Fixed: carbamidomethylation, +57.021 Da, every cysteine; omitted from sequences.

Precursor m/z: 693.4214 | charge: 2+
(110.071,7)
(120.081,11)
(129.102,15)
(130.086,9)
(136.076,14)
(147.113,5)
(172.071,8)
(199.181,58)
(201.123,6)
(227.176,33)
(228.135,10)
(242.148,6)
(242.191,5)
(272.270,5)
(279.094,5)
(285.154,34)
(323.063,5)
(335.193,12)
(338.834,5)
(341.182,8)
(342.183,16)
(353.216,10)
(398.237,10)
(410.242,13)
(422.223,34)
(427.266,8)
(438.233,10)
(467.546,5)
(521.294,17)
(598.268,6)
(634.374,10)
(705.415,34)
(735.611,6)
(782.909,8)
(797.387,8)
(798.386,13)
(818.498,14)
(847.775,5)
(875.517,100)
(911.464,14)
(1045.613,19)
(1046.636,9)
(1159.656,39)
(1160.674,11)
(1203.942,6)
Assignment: ILNGLGIAIVSTSK
Reliability: near certain, 99%
Modified residues: none; Molecular formula: C62H112N16O19; Mass error: -0.5 ppm; Share of listed intensity explained: 70%; Backbone bonds with an ion: 11 of 13; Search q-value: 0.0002; Protein match: Small ribosomal subunit protein uS8 (rpsH, A5FN07); Location: 97-110; Organism: Flavobacterium johnsoniae; Measured neutral mass: 1384.828 Da; Stretches of unproven order: T12-S13
Ion assignments: y1-H2O = 129.102, y1-NH3 = 130.086, y1 = 147.113, NG internal = 172.071, a2 = 199.181, b2 = 227.176, LN internal = 228.135, GIA internal = 242.148, LNG internal = 285.154, y3 = 335.193, y7^2 = 353.216, b4 = 398.237, y4 = 422.223, y5 = 521.294, y6 = 634.374, y7 = 705.415, y8 = 818.498, y9 = 875.517, y11 = 1045.613, y12 = 1159.656

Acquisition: Species of origin: Flavobacterium johnsoniae. Sample details: strain: CJ1827 (streptomycin-resistant derivative of ATCC 17061); material: cell lysate; medium: Casitone Yeast Extract (CYE); extract: anti-GFP co-immunoprecipitation after DSSO cross-linking. Digestion enzyme: trypsin. The data come from Q Exactive Plus. Multiply charged fragments may be listed at their singly charged m/z, since the data were charge-deconvoluted.